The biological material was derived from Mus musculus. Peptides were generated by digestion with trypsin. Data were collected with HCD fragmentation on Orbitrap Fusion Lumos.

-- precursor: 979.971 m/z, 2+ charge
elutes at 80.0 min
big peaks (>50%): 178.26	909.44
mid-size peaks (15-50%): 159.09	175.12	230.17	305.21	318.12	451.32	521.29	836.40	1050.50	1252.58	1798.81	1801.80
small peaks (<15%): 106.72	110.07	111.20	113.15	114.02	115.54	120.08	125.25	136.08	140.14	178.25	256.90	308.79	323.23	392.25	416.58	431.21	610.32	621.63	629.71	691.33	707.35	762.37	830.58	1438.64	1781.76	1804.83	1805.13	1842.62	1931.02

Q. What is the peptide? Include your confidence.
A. [TMTpro]-SEGEEVDFAGWLC[Carbamidomethyl]R, probability 99%

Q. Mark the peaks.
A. 120.08 F immonium; 159.09 W immonium; 175.12 y1; 305.21 cleaved tag; 318.12 y2-NH3; 392.25 b1; 431.21 y3-NH3; 521.29 b2; 691.33 y5; 707.35 b4; 762.37 y6; 836.40 b5; 909.44 y7; 1050.50 b7; 1252.58 y10; 1438.64 y12

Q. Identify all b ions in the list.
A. b1, b2, b4, b5 and b7.